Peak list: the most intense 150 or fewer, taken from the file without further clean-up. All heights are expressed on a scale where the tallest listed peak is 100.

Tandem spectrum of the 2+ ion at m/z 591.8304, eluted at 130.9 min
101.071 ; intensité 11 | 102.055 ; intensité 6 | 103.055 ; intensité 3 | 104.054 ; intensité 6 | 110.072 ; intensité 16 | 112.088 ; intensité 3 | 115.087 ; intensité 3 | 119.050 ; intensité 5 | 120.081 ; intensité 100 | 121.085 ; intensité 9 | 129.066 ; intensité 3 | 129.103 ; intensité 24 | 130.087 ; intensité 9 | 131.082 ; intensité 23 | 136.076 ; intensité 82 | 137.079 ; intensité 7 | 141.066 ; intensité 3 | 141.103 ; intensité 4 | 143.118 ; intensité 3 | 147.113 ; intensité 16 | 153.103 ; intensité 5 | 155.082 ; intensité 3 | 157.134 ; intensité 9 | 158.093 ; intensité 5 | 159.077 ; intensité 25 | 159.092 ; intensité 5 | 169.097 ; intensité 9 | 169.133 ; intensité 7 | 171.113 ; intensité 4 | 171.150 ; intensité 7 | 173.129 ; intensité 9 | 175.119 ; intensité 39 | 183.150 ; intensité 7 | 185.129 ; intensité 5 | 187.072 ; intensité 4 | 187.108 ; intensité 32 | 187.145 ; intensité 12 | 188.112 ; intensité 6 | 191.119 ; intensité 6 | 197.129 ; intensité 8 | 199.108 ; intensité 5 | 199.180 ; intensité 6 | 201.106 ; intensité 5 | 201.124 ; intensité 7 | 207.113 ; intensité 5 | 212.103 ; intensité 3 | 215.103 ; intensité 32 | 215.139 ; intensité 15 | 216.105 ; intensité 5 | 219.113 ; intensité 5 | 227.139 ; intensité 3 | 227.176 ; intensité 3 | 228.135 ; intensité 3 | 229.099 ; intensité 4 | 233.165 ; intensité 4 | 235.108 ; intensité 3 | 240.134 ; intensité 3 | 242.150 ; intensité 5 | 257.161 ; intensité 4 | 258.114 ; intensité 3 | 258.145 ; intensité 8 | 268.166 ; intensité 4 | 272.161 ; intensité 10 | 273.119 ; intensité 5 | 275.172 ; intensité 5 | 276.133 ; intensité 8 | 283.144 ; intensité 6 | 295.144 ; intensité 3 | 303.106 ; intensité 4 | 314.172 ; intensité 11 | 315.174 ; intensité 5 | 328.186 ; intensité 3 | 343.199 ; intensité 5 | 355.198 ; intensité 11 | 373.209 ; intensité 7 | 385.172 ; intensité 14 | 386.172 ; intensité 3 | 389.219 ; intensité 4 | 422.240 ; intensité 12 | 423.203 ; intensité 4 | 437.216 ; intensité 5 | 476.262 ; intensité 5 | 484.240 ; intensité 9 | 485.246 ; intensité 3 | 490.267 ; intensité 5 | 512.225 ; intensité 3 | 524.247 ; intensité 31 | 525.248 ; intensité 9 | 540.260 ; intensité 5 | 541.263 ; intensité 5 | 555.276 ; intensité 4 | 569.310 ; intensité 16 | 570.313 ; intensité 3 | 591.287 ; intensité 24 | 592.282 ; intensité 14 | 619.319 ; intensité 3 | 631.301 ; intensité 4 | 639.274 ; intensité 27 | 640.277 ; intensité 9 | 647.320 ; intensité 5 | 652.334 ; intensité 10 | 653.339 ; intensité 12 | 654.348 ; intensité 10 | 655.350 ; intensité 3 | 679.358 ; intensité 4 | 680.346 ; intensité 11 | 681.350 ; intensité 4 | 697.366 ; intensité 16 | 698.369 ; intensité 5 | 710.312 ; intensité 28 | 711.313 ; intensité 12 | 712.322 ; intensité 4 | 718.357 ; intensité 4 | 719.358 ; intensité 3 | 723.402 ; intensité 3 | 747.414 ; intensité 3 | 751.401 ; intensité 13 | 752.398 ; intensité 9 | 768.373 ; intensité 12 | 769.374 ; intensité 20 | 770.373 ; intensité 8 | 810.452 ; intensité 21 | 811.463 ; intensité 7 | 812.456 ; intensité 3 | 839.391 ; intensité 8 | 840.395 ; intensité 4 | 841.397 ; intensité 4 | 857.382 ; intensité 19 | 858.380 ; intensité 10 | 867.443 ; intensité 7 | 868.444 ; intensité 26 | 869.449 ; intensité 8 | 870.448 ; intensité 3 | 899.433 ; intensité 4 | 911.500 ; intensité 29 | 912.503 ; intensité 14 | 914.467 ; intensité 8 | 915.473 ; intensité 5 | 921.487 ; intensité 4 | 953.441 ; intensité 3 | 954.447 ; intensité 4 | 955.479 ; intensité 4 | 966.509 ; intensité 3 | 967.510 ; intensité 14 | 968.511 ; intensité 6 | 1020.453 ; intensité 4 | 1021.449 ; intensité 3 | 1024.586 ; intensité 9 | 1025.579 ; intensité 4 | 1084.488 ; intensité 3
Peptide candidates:
1. SALTIQFFQK (99%)
Molecular formula: C56H87N13O15; Theoretical neutral mass: 1181.6445 Da; Error: +1.5 ppm; Intensity explained: 30%; Protein match: Ras-related protein M-Ras (MRAS, O14807); Residues: 27-36; Taxon: Homo sapiens; Precursor neutral mass: 1181.646 Da
Marked peaks: 101.07 -> immonium Q, 120.08 -> immonium F, 121.09 -> immonium F isotope, 129.10 -> y1-H2O, 130.09 -> y1-NH3, 131.08 -> a2, 141.07 -> b2-H2O, 147.11 -> y1, 159.08 -> b2, 257.16 -> y2-H2O, 258.15 -> y2-NH3, 272.16 -> b3, 275.17 -> y2, 343.20 -> internal-TIQ, 355.20 -> b4-H2O, 373.21 -> b4, 389.22 -> internal-IQF, 422.24 -> y3, 423.20 -> internal-QFF, 490.27 -> internal-TIQF, 569.31 -> y4, 570.31 -> y4 isotope, 680.35 -> y5-NH3, 681.35 -> y5-NH3 isotope, 697.37 -> y5, 698.37 -> y5 isotope, 810.45 -> y6, 811.46 -> y6 isotope, 911.50 -> y7, 912.50 -> y7 isotope, 1024.59 -> y8
Apparently also in the isolation window: APVPTGEVYFADSFDR/3 at m/z 590.95, with 169.10 -> b2, 175.12 -> y1, 268.17 -> b3, 437.22 -> y3, 524.25 -> y4, 639.27 -> y5, 652.33 -> b7, 710.31 -> y6, 751.40 -> b8, 857.38 -> y7, 914.47 -> b9

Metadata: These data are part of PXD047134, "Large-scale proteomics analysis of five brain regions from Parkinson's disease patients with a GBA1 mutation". The sample was sourced from Homo sapiens. Sample details: material: brain tissue; clinical group: idiopathic Parkinson's disease. The protease used was trypsin. How were the spectra acquired? On Q Exactive HF, using HCD.